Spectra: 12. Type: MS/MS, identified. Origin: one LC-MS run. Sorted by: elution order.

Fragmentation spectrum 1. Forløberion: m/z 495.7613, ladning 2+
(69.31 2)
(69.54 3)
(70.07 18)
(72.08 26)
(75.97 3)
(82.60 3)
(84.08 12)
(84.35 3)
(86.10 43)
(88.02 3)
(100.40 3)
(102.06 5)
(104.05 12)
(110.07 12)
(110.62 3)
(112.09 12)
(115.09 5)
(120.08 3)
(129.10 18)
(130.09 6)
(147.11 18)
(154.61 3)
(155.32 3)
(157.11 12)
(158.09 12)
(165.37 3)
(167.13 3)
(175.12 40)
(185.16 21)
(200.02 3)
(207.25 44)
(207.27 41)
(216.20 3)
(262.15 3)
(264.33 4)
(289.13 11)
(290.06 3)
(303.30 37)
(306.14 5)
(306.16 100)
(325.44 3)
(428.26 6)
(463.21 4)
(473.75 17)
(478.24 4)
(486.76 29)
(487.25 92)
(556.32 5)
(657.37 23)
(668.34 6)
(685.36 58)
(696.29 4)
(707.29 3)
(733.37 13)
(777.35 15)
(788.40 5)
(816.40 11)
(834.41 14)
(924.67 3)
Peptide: RTGIQEMR (99%)
Share of listed intensity explained: 58%
Peaks accounted for: 306.16 [y2] | 487.25 [parent-NH3^2] | 685.36 [b6] | 86.10 [imm(L/I)] | 175.12 [y1] | 486.76 [parent-H2O^2] | 657.37 [a6] | 834.41 [y7] | 733.37 [y6] | 158.09 [y1-NH3] | 104.05 [imm(M)] | 112.09 [imm(R-NH3)] | 157.11 [y1-H2O] | 816.40 [b7] | 289.13 [y2-NH3] | 428.26 [b4] | 668.34 [b6-NH3] | 788.40 [a7] | 102.06 [imm(E)] | 556.32 [b5]

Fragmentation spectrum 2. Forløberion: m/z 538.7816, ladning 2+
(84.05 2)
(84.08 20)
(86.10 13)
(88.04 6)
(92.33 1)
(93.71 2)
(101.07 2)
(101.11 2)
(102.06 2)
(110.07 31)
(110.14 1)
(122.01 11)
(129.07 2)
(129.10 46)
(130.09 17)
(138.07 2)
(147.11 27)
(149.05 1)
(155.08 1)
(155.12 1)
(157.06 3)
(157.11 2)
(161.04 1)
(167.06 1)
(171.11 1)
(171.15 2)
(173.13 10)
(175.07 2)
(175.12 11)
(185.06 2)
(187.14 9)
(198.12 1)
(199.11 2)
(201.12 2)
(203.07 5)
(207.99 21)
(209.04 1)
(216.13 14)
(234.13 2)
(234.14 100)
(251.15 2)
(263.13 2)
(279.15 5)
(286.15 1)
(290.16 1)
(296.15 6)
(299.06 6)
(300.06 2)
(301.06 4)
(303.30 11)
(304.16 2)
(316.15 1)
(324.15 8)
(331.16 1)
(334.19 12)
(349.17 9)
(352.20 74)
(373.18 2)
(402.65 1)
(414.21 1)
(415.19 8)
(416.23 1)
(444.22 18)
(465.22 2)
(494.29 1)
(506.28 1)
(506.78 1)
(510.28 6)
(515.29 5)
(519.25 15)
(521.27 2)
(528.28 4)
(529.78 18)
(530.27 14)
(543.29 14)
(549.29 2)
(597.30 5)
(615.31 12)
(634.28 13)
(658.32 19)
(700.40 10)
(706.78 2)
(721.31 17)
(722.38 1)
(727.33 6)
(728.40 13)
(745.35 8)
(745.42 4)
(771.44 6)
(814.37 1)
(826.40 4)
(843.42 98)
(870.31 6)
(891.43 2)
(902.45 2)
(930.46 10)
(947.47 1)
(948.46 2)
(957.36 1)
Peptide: REEISLDSK (99%)
Share of listed intensity explained: 54%
Peaks accounted for: 234.14 [y2] | 843.42 [b7] | 129.10 [y1-H2O] | 147.11 [y1] | 84.08 [imm(K-NH3)] | 529.78 [parent-H2O^2] | 130.09 [y1-NH3] | 216.13 [y2-H2O] | 530.27 [parent-NH3^2] | 86.10 [imm(L/I)] | 728.40 [b6] | 615.31 [b5] | 700.40 [a6] | 930.46 [b8] | 173.13 [internal IS-CO] | 349.17 [y3] | 415.19 [b3] | 88.04 [imm(D)] | 597.30 [b5-H2O] | 203.07 [internal DS] | 528.28 [b4] | 826.40 [b7-NH3] | 84.05 [imm(E-H2O)] | 549.29 [y5] | 102.06 [imm(E)] | 175.07 [internal DS-CO] | 101.11 [imm(K)] | 201.12 [internal IS] | 185.06 [internal DS-H2O] | 902.45 [y8-H2O] | 331.16 [y3-H2O] | 316.15 [internal SLD] | 286.15 [b2]
Looks chimeric with: RSEAVDSC[Methylthio]SDSQER (3+), giving 175.12 [y1] | 304.16 [y2] | 373.18 [b3] | 444.22 [b4] | 519.25 [y4] | 543.29 [b5] | 634.28 [y5] | 658.32 [b6] | 721.31 [y6] | 745.35 [b7] | 870.31 [y7]

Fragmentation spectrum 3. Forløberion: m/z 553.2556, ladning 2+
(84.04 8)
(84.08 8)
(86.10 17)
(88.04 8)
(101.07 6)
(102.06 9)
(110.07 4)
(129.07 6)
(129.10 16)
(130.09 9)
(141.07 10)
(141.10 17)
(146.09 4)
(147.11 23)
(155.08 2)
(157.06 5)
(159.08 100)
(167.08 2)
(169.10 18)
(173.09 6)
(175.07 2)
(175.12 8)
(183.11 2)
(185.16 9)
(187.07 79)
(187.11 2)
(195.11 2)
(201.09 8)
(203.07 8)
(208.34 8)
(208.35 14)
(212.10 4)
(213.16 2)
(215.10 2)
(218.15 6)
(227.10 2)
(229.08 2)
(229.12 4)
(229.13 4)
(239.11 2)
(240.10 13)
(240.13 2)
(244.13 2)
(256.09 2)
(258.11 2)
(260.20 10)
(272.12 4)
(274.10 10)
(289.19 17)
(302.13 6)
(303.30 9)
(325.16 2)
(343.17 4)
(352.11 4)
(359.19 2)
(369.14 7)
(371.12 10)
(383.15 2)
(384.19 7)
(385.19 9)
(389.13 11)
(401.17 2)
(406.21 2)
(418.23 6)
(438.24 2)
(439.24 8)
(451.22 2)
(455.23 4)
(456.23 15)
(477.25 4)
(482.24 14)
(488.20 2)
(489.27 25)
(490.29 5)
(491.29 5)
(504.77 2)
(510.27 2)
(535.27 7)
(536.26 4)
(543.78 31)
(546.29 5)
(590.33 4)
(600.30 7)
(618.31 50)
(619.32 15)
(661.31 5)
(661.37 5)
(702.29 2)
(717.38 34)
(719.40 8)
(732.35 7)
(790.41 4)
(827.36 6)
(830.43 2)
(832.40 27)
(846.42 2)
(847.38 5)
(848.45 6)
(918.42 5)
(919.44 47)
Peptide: DASDVEAEAAK (99%)
Share of listed intensity explained: 58%
Peaks accounted for: 159.08 [a2] | 187.07 [b2] | 618.31 [y6] | 919.44 [y9] | 717.38 [y7] | 832.40 [y8] | 489.27 [y5] | 147.11 [y1] | 289.19 [y3] | 129.10 [y1-H2O] | 389.13 [b4] | 274.10 [b3] | 371.12 [b4-H2O] | 102.06 [imm(E)] | 130.09 [y1-NH3] | 84.04 [imm(E-H2O)] | 201.09 [internal EA] | 203.07 [internal SD] | 88.04 [a1] | 84.08 [imm(K-NH3)] | 600.30 [y6-H2O] | 173.09 [internal EA-CO] | 218.15 [y2] | 302.13 [internal SDV] | 418.23 [y4] | 272.12 [internal AEA] | 229.12 [internal VE] | 359.19 [y7^2] | 187.11 [internal DV-CO] | 256.09 [b3-H2O] | 215.10 [internal DV] | 451.22 [y9-H2O^2] | 175.07 [internal SD-CO] | 401.17 [internal EAEA] | 488.20 [b5]

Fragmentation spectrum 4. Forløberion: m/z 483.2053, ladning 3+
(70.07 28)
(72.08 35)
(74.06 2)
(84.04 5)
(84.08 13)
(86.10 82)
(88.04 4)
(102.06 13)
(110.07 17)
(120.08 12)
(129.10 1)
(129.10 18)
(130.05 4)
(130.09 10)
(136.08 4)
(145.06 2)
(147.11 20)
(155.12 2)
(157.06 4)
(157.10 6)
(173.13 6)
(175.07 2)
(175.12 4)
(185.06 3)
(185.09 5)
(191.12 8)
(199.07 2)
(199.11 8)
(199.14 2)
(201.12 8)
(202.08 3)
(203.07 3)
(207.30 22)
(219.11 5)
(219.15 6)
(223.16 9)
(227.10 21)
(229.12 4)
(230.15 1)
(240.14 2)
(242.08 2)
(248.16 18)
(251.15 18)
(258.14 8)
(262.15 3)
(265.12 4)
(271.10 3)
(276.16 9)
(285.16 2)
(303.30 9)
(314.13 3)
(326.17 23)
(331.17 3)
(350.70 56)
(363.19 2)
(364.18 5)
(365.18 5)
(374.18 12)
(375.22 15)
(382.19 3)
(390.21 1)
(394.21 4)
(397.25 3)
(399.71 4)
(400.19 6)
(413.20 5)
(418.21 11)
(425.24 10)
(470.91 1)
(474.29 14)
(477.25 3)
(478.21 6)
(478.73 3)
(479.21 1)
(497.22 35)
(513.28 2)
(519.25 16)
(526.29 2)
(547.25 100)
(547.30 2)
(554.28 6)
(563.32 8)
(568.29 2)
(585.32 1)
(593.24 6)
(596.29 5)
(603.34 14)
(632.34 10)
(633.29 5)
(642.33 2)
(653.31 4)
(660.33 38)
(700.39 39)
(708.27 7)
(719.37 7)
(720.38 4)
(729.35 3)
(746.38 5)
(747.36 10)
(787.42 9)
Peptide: HLMDVGSDDDDTK (99%)
Share of listed intensity explained: 32%
Peaks accounted for: 86.10 [imm(L/I)] | 72.08 [imm(V)] | 497.22 [b4] | 147.11 [y1] | 129.10 [y1-H2O] | 248.16 [y2] | 251.15 [b2] | 110.07 [imm(H)] | 84.08 [imm(K-NH3)] | 130.09 [y1-NH3] | 223.16 [a2] | 708.27 [y6] | 593.24 [y5] | 478.21 [y4] | 364.18 [b3-H2O] | 596.29 [b5] | 88.04 [imm(D)] | 653.31 [b6] | 382.19 [b3] | 568.29 [a5] | 74.06 [y1^2] | 363.19 [y3] | 479.21 [b4-H2O] | 230.15 [y2-H2O]
Looks chimeric with: RSSSELSPEVVEK (3+), giving 276.16 [y2] | 331.17 [b3] | 375.22 [y3] | 418.21 [b4] | 474.29 [y4] | 547.25 [b5] | 603.34 [y5] | 660.33 [b6] | 700.39 [y6] | 747.36 [b7] | 787.42 [y7]

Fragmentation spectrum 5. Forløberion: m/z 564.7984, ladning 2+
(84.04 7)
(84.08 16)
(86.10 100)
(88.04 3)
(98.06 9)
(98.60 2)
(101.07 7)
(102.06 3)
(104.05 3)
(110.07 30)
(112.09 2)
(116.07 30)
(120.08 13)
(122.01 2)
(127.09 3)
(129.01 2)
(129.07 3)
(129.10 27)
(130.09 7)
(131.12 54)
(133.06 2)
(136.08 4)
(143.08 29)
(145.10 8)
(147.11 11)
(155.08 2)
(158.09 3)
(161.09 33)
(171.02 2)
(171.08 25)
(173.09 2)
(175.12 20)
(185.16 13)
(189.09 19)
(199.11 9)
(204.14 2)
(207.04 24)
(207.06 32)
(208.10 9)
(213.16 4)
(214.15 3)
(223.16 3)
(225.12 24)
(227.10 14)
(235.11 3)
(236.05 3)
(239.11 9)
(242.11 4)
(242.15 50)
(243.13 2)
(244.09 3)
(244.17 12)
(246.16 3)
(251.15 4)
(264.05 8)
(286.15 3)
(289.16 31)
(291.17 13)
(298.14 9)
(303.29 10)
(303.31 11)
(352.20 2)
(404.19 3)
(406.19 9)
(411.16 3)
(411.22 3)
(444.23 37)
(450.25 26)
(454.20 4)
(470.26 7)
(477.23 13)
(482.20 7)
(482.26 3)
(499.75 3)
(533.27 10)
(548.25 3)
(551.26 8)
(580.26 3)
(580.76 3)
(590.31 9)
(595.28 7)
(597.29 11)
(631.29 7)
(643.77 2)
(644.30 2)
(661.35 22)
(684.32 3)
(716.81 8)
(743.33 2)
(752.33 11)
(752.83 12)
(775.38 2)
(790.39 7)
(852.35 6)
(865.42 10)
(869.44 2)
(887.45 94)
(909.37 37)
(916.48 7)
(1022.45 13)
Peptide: LQPEALADSGK (99%)
Share of listed intensity explained: 40%
Peaks accounted for: 86.10 [imm(L/I)] | 887.45 [y9] | 242.15 [b2] | 444.23 [y9^2] | 129.10 [y1-H2O] | 225.12 [b2-NH3] | 661.35 [y7] | 84.08 [imm(K-NH3)] | 477.23 [y5] | 291.17 [y3] | 147.11 [y1] | 597.29 [internal PEALAD] | 298.14 [internal PEA] | 590.31 [y6] | 406.19 [y4] | 790.39 [y8] | 101.07 [imm(Q)] | 84.04 [imm(E-H2O)] | 130.09 [y1-NH3] | 411.22 [internal PEAL] | 214.15 [a2] | 102.06 [imm(E)] | 482.26 [internal PEALA] | 88.04 [imm(D)] | 869.44 [y9-H2O] | 204.14 [y2]

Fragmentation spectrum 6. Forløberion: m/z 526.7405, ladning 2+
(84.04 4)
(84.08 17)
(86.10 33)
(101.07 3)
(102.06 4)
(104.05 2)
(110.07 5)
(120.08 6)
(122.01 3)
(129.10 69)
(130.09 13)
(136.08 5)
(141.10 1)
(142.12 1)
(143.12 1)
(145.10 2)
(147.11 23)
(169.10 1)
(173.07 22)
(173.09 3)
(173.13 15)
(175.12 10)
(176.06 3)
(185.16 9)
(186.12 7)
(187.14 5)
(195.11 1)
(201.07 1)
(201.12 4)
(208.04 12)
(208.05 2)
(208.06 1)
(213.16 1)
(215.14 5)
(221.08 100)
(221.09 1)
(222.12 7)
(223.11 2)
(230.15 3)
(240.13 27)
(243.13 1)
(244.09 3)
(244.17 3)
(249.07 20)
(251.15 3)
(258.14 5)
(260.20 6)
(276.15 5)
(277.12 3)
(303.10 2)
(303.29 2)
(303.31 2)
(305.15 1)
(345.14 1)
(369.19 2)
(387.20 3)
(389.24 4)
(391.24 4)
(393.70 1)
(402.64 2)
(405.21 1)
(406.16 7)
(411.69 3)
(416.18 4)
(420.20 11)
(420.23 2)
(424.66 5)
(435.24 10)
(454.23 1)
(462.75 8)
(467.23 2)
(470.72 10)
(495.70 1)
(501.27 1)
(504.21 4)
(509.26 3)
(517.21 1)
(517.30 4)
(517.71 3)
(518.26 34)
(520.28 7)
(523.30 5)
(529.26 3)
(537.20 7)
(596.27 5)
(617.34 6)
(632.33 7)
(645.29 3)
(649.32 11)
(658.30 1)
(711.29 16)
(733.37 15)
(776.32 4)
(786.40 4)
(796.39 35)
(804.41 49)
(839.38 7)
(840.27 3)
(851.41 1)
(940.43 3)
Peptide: C[Methylthio]VATDQLEK (99%)
Share of listed intensity explained: 48%
Peaks accounted for: 221.08 [a2] | 129.10 [y1-H2O] | 804.41 [y7] | 86.10 [imm(L/I)] | 147.11 [y1] | 249.07 [b2] | 84.08 [imm(K-NH3)] | 733.37 [y6] | 130.09 [y1-NH3] | 632.33 [y5] | 258.14 [y2-H2O] | 276.15 [y2] | 416.18 [internal ATDQ] | 517.30 [y4] | 102.06 [imm(E)] | 786.40 [y7-H2O] | 84.04 [imm(E-H2O)] | 389.24 [y3] | 122.01 [a1] | 101.07 [imm(Q)] | 345.14 [internal TDQ] | 393.70 [y7-H2O^2]

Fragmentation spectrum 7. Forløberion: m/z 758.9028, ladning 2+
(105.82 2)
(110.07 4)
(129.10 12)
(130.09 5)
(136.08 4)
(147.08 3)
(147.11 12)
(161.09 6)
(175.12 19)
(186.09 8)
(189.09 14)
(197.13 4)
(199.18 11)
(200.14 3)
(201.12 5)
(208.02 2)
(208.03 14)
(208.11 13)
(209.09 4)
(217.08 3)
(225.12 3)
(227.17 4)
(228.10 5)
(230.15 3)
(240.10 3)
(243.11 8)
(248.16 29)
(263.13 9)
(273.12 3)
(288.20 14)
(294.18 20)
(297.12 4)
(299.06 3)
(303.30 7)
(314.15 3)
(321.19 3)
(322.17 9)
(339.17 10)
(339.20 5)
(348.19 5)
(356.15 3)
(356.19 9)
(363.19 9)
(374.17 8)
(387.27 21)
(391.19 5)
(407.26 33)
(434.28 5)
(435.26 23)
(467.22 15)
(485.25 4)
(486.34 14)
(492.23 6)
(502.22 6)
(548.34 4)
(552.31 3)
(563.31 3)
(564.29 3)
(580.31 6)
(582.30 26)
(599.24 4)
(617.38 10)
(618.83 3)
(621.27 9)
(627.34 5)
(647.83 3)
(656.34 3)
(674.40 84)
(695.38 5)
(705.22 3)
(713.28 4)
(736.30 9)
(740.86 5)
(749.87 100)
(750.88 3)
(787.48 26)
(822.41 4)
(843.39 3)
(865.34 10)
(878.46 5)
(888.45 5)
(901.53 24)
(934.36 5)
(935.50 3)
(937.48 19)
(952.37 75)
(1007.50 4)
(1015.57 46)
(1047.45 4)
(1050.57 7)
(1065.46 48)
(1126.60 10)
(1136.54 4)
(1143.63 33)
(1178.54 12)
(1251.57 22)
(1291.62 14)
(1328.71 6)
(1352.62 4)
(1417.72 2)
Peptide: [Gln->pyro-Glu]-QLNQINQLPHSNK (90%)
Share of listed intensity explained: 13%
Peaks accounted for: 582.30 [y5] | 937.48 [y8] | 467.22 [b4] | 129.10 [y1-H2O] | 147.11 [y1] | 339.17 [b3] | 1050.57 [y9] | 580.31 [b5] | 348.19 [y3] | 695.38 [y6] | 130.09 [y1-NH3] | 485.25 [y4] | 110.07 [imm(H)] | 822.41 [b7] | 197.13 [a2] | 552.31 [a5] | 564.29 [y5-H2O] | 225.12 [b2] | 935.50 [b8]
Looks chimeric with: QPLLLSEDEEDTK (2+), giving 248.16 [y2] | 339.20 [b3] | 363.19 [y3] | 492.23 [y4] | 621.27 [y5] | 736.30 [y6] | 865.34 [y7] | 952.37 [y8] | 1065.46 [y9] | 1178.54 [y10] | 1291.62 [y11]

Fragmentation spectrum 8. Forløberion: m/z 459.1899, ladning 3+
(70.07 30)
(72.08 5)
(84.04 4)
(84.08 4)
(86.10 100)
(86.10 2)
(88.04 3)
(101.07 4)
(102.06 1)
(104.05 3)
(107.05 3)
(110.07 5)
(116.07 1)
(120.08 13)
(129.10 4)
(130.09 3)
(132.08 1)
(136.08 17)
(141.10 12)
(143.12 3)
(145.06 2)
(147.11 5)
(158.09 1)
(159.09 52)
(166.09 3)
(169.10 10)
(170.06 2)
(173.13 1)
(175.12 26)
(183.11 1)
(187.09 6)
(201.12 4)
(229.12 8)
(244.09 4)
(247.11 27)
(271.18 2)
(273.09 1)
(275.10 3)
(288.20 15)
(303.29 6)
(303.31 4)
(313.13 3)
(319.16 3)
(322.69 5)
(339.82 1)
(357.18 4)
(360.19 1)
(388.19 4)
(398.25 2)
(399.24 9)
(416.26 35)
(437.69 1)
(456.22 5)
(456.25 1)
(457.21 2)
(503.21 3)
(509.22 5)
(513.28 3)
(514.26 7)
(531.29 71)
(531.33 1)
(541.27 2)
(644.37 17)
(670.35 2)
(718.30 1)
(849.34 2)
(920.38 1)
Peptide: DGWPAMC[Methylthio]IHGDK (99%)
Share of listed intensity explained: 38%
Peaks accounted for: 86.10 [imm(L/I)] | 159.09 [imm(W)] | 70.07 [imm(P)] | 147.11 [y1] | 509.22 [y9^2] | 456.22 [y4] | 110.07 [imm(H)] | 84.08 [imm(K-NH3)] | 129.10 [y1-H2O] | 130.09 [y1-NH3] | 104.05 [imm(M)] | 88.04 [a1] | 319.16 [y3] | 145.06 [a2] | 849.34 [y7] | 920.38 [y8] | 718.30 [y6] | 339.82 [y9^3]

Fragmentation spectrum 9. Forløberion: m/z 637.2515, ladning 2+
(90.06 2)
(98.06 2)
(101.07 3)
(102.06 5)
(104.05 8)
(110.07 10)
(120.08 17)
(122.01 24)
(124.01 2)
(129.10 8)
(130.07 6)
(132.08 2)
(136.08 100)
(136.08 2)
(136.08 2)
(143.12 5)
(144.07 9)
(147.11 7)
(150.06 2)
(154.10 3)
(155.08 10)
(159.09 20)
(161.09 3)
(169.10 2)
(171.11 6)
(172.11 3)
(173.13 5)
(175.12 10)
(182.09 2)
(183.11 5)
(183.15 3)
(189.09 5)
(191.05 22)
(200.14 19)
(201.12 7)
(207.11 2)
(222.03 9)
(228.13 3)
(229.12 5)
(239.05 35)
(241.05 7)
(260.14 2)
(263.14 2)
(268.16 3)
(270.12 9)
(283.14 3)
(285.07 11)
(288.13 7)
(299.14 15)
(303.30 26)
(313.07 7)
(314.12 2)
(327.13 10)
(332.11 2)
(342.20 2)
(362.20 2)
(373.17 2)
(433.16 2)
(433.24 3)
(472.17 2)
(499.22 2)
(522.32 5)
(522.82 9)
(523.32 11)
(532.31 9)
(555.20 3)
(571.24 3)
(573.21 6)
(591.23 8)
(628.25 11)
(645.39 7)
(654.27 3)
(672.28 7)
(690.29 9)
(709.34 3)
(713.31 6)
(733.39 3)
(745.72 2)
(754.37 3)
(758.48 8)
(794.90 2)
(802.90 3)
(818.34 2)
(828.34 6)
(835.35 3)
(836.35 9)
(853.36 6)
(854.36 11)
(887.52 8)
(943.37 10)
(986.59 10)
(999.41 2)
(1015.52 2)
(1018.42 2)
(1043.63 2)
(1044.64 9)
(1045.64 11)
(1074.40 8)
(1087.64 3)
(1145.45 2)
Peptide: QAMDDC[Methylthio]EFLR (90%)
Share of listed intensity explained: 13%
Peaks accounted for: 120.08 [imm(F)] | 628.25 [parent-H2O^2] | 943.37 [y7] | 175.12 [y1] | 104.05 [imm(M)] | 1074.40 [y8] | 828.34 [y6] | 713.31 [y5] | 102.06 [imm(E)] | 172.11 [a2] | 101.07 [a1] | 314.12 [b3-NH3] | 1145.45 [y9] | 182.09 [b2-H2O]

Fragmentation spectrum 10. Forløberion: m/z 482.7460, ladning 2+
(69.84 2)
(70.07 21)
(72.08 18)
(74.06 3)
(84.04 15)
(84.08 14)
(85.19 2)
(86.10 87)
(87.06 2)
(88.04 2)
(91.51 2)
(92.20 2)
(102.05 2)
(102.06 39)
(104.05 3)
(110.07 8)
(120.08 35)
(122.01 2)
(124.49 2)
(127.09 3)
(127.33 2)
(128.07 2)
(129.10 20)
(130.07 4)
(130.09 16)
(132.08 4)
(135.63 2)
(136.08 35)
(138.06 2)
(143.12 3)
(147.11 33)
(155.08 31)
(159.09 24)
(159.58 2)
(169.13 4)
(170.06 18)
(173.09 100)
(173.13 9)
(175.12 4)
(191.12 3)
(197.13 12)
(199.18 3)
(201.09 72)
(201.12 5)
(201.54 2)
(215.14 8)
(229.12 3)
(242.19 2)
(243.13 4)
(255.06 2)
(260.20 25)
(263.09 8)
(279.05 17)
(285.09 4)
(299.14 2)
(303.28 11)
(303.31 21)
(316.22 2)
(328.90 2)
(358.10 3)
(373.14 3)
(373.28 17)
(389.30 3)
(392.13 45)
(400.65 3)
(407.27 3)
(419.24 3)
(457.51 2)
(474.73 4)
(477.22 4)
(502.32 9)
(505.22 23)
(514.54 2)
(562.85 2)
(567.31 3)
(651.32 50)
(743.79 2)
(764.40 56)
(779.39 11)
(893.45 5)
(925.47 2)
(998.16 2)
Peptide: AEIC[Methylthio]ELLK (99%)
Share of listed intensity explained: 64%
Peaks accounted for: 173.09 [a2] | 86.10 [imm(L/I)] | 201.09 [b2] | 764.40 [y6] | 651.32 [y5] | 392.13 [internal EIC[Methylthio]] | 102.06 [imm(E)] | 147.11 [y1] | 260.20 [y2] | 505.22 [internal IC[Methylthio]EL] | 129.10 [y1-H2O] | 279.05 [internal C[Methylthio]E] | 373.28 [y3] | 130.09 [y1-NH3] | 84.04 [imm(E-H2O)] | 84.08 [imm(K-NH3)] | 502.32 [y4] | 263.09 [internal IC[Methylthio]] | 215.14 [internal EI-CO] | 893.45 [y7] | 243.13 [internal EI] | 242.19 [y2-H2O]

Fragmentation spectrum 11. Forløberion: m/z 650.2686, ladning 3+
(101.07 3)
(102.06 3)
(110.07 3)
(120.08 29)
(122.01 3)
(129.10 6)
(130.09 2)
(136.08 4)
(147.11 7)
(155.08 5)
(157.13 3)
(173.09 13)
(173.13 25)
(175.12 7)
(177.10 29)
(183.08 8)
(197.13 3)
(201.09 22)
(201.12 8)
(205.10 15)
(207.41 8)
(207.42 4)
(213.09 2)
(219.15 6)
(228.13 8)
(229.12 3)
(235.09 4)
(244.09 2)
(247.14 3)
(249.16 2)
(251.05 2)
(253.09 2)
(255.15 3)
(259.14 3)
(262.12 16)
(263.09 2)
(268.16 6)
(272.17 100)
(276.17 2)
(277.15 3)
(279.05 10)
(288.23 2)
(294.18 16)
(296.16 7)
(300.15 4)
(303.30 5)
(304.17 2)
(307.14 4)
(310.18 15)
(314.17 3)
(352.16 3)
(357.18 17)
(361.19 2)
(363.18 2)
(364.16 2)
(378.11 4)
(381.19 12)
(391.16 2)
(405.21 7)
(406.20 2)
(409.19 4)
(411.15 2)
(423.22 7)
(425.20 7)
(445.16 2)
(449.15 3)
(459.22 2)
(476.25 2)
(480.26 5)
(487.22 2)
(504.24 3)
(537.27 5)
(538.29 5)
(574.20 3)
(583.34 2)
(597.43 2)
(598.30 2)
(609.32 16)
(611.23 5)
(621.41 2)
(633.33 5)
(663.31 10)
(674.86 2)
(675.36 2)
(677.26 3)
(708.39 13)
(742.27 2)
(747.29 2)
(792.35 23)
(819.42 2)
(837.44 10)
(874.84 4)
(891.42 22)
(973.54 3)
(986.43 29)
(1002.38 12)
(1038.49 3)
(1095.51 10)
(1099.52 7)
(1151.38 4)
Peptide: TVFVVDHC[Methylthio]PYMAESC[Methylthio]R (90%)
Share of listed intensity explained: 14%
Peaks accounted for: 120.08 [imm(F)] | 173.13 [a2] | 1002.38 [y8] | 201.12 [b2] | 175.12 [y1] | 611.23 [y5] | 136.08 [imm(Y)] | 874.84 [y14^2] | 1151.38 [y9] | 102.06 [imm(E)] | 110.07 [imm(H)] | 742.27 [y6] | 411.15 [y3]

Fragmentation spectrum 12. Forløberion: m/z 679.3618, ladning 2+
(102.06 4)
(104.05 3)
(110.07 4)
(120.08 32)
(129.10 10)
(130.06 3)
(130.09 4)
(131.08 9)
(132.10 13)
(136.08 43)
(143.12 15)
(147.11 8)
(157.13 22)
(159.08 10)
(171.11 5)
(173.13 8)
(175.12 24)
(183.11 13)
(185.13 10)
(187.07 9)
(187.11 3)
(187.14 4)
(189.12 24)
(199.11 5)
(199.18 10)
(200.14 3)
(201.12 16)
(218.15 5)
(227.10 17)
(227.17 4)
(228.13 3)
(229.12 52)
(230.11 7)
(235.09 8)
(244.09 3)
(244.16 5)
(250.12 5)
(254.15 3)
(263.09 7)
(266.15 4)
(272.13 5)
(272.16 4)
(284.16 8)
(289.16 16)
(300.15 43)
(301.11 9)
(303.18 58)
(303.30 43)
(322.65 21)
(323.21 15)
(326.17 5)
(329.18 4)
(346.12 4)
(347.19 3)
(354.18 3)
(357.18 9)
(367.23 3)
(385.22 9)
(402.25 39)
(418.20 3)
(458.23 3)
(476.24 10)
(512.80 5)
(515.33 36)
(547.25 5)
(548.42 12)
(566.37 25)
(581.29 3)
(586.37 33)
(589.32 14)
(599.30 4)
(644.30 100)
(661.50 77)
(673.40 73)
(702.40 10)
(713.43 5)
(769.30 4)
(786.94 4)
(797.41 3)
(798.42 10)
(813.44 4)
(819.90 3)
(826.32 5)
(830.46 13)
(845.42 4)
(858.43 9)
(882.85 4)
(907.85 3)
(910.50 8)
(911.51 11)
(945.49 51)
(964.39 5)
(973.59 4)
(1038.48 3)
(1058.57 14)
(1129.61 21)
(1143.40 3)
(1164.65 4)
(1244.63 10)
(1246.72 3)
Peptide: LDALDQLLEEAK (99%)
Share of listed intensity explained: 23%
Peaks accounted for: 229.12 [b2] | 945.49 [y8] | 300.15 [b3] | 1129.61 [y10] | 201.12 [a2] | 589.32 [y5] | 1058.57 [y9] | 830.46 [y7] | 476.24 [y4] | 1244.63 [y11] | 702.40 [y6] | 129.10 [y1-H2O] | 357.18 [internal LDQ] | 147.11 [y1] | 218.15 [y2] | 272.16 [a3] | 813.44 [y7-NH3] | 329.18 [y3-H2O] | 130.09 [y1-NH3] | 102.06 [imm(E)] | 200.14 [y2-H2O] | 458.23 [y4-H2O] | 347.19 [y3]

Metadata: Sample organism: Mus musculus. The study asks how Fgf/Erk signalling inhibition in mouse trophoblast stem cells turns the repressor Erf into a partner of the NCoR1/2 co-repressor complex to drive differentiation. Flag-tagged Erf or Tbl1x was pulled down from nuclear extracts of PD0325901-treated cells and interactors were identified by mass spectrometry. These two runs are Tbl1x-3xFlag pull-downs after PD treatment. Conditions of this sample: strain: TSGFP trophoblast stem cell line; material: trophoblast stem cells; genotype: Tbl1x-3xFlag overexpression; treatment: PD0325901; dose: 3 µM; extract: anti-FLAG co-immunoprecipitation of nuclear extract, on-bead digest; method: Q Exactive HF. Enzyme: trypsin. MS2 fragmentation method: HCD.